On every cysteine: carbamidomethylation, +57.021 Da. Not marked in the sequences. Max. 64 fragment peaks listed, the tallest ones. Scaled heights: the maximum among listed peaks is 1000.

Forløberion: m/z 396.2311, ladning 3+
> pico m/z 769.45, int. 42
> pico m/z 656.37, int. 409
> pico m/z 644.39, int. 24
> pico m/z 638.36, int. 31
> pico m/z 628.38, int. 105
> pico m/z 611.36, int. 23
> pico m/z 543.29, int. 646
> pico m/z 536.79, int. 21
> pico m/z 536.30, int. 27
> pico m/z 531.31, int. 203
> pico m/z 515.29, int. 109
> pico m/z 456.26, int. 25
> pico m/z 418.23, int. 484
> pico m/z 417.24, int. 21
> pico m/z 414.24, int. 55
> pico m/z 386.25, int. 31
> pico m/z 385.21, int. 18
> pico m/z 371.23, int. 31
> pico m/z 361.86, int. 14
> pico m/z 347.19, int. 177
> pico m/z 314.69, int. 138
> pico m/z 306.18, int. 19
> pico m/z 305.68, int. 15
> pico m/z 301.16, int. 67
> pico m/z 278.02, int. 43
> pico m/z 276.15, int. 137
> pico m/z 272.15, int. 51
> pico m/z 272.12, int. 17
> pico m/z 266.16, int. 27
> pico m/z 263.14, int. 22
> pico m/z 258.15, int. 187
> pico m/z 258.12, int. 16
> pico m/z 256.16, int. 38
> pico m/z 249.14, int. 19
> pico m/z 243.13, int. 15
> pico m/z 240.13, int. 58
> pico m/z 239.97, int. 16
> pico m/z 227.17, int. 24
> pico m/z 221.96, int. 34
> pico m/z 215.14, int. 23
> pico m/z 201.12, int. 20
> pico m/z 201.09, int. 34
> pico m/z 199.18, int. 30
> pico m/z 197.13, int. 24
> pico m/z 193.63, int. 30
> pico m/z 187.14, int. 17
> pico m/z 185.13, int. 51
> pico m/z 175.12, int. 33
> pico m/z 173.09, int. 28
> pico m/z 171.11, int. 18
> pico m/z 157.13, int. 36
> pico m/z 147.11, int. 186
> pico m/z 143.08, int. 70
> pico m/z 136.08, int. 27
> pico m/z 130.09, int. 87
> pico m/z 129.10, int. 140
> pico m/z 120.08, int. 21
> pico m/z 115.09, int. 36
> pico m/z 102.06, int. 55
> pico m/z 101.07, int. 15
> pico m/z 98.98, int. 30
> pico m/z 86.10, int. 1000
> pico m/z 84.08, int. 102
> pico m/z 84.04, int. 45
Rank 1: SGRLEILAAEK (high, 99%)
Theoretical neutral mass: 1185.6717 Da
Mass error: -0.2 ppm
Cleavages seen: 8 of 10
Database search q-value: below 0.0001
Taxon: Bacillus atrophaeus
Observed mass: 1185.671 Da
Stretches of unproven order: S1-R3
What each peak is:
> pico m/z 769.45, int. 42 "b7"
> pico m/z 656.37, int. 409 "b6"
> pico m/z 644.39, int. 24 "y6"
> pico m/z 638.36, int. 31 "b6-H2O"
> pico m/z 628.38, int. 105 "a6"
> pico m/z 611.36, int. 23 "n/a"
> pico m/z 543.29, int. 646 "b5"
> pico m/z 536.79, int. 21 "n/a"
> pico m/z 536.30, int. 27 "n/a"
> pico m/z 531.31, int. 203 "y5"
> pico m/z 515.29, int. 109 "a5"
> pico m/z 456.26, int. 25 "internal GRLE"
> pico m/z 418.23, int. 484 "y4"
> pico m/z 417.24, int. 21 "n/a"
> pico m/z 414.24, int. 55 "b4"
> pico m/z 386.25, int. 31 "a4"
> pico m/z 385.21, int. 18 "internal LAAE"
> pico m/z 371.23, int. 31 "n/a"
> pico m/z 361.86, int. 14 "n/a"
> pico m/z 347.19, int. 177 "y3"
> pico m/z 314.69, int. 138 "n/a"
> pico m/z 306.18, int. 19 "n/a"
> pico m/z 305.68, int. 15 "n/a"
> pico m/z 301.16, int. 67 "b3"
> pico m/z 278.02, int. 43 "n/a"
> pico m/z 276.15, int. 137 "y2"
> pico m/z 272.15, int. 51 "b5++"
> pico m/z 272.12, int. 17 "n/a"
> pico m/z 266.16, int. 27 "y5++"
> pico m/z 263.14, int. 22 "b5-H2O++"
> pico m/z 258.15, int. 187 "y2-H2O"
> pico m/z 258.12, int. 16 "n/a"
> pico m/z 256.16, int. 38 "internal LAA"
> pico m/z 249.14, int. 19 "n/a"
> pico m/z 243.13, int. 15 "internal LE"
> pico m/z 240.13, int. 58 "n/a"
> pico m/z 239.97, int. 16 "n/a"
> pico m/z 227.17, int. 24 "internal IL"
> pico m/z 221.96, int. 34 "n/a"
> pico m/z 215.14, int. 23 "internal LE-CO"
> pico m/z 201.12, int. 20 "n/a"
> pico m/z 201.09, int. 34 "internal AE"
> pico m/z 199.18, int. 30 "internal IL-CO"
> pico m/z 197.13, int. 24 "n/a"
> pico m/z 193.63, int. 30 "n/a"
> pico m/z 187.14, int. 17 "n/a"
> pico m/z 185.13, int. 51 "internal LA"
> pico m/z 175.12, int. 33 "n/a"
> pico m/z 173.09, int. 28 "internal AE-CO"
> pico m/z 171.11, int. 18 "n/a"
> pico m/z 157.13, int. 36 "internal LA-CO"
> pico m/z 147.11, int. 186 "y1"
> pico m/z 143.08, int. 70 "internal AA"
> pico m/z 136.08, int. 27 "n/a"
> pico m/z 130.09, int. 87 "y1-NH3"
> pico m/z 129.10, int. 140 "y1-H2O"
> pico m/z 120.08, int. 21 "n/a"
> pico m/z 115.09, int. 36 "internal AA-CO"
> pico m/z 102.06, int. 55 "Imm-E"
> pico m/z 101.07, int. 15 "n/a"
> pico m/z 98.98, int. 30 "n/a"
> pico m/z 86.10, int. 1000 "Imm-L/I"
> pico m/z 84.08, int. 102 "Imm-K-NH3"
> pico m/z 84.04, int. 45 "Imm-E-H2O"

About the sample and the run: This sample is of Bacillus atrophaeus ATCC 9372 origin. The digesting enzyme was trypsin. The data come from Q Exactive HF.